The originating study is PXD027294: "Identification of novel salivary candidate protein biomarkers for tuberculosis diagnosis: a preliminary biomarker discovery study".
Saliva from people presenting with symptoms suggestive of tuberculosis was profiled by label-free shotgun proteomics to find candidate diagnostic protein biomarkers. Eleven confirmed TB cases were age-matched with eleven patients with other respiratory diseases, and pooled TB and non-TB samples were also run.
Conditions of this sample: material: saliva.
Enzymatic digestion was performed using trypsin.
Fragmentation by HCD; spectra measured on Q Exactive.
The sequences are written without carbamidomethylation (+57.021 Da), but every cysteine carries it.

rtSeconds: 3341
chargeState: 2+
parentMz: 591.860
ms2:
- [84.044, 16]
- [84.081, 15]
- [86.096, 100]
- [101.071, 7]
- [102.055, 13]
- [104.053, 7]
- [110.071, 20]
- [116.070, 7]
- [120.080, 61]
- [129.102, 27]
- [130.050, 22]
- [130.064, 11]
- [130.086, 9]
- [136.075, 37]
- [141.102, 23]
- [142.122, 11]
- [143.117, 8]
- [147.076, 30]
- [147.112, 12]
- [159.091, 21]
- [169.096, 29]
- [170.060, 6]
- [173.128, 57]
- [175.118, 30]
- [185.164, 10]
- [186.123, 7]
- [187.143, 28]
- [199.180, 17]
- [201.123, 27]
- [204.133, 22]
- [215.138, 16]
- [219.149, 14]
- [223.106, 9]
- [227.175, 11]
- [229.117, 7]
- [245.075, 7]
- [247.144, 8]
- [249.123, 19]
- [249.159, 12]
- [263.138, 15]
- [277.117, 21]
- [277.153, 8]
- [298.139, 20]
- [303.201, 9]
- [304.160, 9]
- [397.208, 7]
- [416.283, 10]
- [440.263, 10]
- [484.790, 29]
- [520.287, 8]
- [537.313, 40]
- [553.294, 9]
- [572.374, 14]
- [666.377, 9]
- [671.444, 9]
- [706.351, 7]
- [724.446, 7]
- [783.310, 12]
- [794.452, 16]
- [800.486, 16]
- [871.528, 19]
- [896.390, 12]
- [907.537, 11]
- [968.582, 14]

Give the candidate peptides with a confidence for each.
ITPAEVGVLVGK - 0.99

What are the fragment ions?
L/I immonium (86.096), y_10++ (484.790), a_2 (187.143), y_1-H2O (129.102), y_2 (204.133), int. PAE (298.139), y_9 (871.528), b_2 (215.138), y_8 (800.486), E-H2O immonium (84.044), K-NH3 immonium (84.081), y_10 (968.582), y_6 (572.374), E immonium (102.055), y_1 (147.112), y_4 (416.283), int. PAEVGV (553.294), y_1-NH3 (130.086), y_3 (303.201), y_7 (671.444), int. PAEV (397.208), y_2-H2O (186.123)

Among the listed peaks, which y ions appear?
y1, y2, y3, y4, y6, y7, y8, y9 and y10.

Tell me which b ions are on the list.
b2.

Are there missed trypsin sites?
Count: 0.